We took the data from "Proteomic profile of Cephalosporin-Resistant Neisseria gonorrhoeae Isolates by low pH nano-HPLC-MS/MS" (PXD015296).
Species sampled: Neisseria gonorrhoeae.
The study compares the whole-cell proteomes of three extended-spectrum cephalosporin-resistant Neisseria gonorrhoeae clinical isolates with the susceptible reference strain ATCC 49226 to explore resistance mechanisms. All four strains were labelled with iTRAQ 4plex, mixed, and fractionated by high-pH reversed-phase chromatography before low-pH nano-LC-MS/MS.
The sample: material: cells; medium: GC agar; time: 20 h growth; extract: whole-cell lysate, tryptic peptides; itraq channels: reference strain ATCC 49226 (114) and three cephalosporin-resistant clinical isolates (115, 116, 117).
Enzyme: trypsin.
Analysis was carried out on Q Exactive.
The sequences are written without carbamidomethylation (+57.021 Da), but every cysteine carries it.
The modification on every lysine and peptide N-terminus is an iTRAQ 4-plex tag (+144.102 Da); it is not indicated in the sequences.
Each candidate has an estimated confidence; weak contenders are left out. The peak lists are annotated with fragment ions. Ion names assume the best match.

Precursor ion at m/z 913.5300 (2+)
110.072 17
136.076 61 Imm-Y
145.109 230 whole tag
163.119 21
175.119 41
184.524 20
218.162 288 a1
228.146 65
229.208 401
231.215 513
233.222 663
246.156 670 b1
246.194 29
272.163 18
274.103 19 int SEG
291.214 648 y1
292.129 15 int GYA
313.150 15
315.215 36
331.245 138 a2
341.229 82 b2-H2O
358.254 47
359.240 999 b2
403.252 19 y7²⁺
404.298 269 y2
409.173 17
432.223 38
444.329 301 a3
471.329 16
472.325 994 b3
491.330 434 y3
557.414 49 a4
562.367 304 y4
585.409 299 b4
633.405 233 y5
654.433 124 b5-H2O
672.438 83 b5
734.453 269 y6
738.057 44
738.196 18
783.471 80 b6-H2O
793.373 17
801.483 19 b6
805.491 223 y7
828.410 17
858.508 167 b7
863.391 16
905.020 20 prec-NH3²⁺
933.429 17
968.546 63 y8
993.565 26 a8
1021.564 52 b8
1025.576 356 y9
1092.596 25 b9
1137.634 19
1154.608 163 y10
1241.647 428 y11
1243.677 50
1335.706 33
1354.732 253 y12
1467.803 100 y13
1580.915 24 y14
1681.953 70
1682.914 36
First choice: TIILSEGYATAASIK (99%)
Monoisotopic mass: 1825.0441 Da
Error: +0.8 ppm
Share of listed intensity explained: 79%
Backbone bonds with an ion: 14 of 14
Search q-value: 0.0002
Source protein: DNA primase TraC (traC, A0AB74EPH0)
Protein's organism: Neisseria gonorrhoeae